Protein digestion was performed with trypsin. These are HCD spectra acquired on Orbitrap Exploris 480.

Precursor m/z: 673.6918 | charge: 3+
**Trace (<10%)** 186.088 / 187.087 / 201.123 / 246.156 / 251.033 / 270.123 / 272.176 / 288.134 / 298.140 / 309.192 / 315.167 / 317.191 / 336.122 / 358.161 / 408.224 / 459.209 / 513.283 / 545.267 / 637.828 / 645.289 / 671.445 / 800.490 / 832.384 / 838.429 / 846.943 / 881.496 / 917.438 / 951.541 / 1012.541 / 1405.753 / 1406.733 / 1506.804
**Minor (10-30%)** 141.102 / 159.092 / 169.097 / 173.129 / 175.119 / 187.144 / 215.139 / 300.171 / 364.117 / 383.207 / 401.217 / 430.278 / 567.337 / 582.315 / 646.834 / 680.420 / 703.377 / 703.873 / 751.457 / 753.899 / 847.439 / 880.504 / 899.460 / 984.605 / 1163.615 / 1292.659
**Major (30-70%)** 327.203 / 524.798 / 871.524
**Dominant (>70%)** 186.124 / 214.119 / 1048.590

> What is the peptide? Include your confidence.
NVLWTLEDPAEALHLAAR (very high)

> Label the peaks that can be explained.
* 175.119 = y1
* 246.156 = y2
* 317.191 = y3
* 430.278 = y4
* 567.337 = y5
* 680.420 = y6
* 751.457 = y7
* 880.504 = y8
* 951.541 = y9
* 1048.590 = y10
* 524.798 = y10^2
* 1163.615 = y11
* 582.315 = y11^2
* 1292.659 = y12
* 646.834 = y12^2
* 1405.753 = y13
* 703.377 = y13^2
* 1506.804 = y14
* 753.899 = y14^2
* 846.943 = y15^2
* 214.119 = b2
* 327.203 = b3
* 513.283 = b4
* 637.828 = y12-H2O^2
* 309.192 = b3-H2O
* 186.124 = a2
* 141.102 = internal-PA-CO
* 169.097 = internal-PA
* 187.144 = internal-TL-CO
* 215.139 = internal-TL
* 270.123 = internal-WT-H2O
* 272.176 = internal-LW-CO
* 288.134 = internal-WT
* 298.140 = internal-PAE
* 300.171 = internal-LW
* 358.161 = internal-LED
* 383.207 = internal-LWT-H2O
* 401.217 = internal-LWT
* 459.209 = internal-TLED
* 159.092 = imm(W)
* 703.873 = y13^2 M+1
* 847.439 = y15^2 M+1